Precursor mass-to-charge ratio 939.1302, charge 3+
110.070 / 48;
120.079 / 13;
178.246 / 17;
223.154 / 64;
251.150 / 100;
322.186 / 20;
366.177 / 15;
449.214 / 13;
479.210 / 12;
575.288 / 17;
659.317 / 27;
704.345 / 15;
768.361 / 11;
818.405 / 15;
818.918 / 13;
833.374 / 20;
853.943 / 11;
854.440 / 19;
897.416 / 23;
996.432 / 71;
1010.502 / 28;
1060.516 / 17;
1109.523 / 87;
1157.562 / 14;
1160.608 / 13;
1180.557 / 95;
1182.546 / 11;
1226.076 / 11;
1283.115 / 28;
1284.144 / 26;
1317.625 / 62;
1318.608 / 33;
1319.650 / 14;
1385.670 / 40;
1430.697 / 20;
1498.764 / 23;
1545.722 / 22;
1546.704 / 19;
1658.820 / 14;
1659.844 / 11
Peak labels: 575.288 -> y5, 704.345 -> y6 +E, 833.374 -> y7 +E, 996.432 -> y8 +Y, 1109.523 -> y9 +I, 1180.557 -> y10 +A, 1317.625 -> y11 +H, 659.317 -> y11^2, 1430.697 -> y12 +I, 1545.722 -> y13 +D, 1658.820 -> y14 +L, 1283.115 -> y22^2, 251.150 -> b2 +HL, 366.177 -> b3 +N(+0.98), 768.361 -> b7, 897.416 -> b8 +E, 449.214 -> b8^2, 1010.502 -> b9 +L, 1157.562 -> b10 +F, 1385.670 -> b12 +LD, 1498.764 -> b13 +I, 818.405 -> b14^2 +H, 853.943 -> b15^2 +A, 479.210 -> b4-18, 223.154 -> a2, 322.186 -> internal IHA, 110.070 -> immonium H, 120.079 -> immonium F, 854.440 -> b15^2+i
Likeliest peptide: HLN(+0.98)MTVAELFLDIHAIYEEQQGSR
Certainty: 95%
Lower-ranked matches: n/a
Monoisotopic mass: 2814.3647 Da
Precursor mass error: +1.5 ppm
Intensity explained: 84%
Bonds covered: 15 of 23
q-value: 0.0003
Precursor neutral mass: 2814.369 Da
Stretches of unproven order: H1-L2, M4-A7, Q20-R24

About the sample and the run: Sample conditions: organism: Saccharomyces cerevisiae. Cleaved with trypsin. Fragment ions were generated by HCD.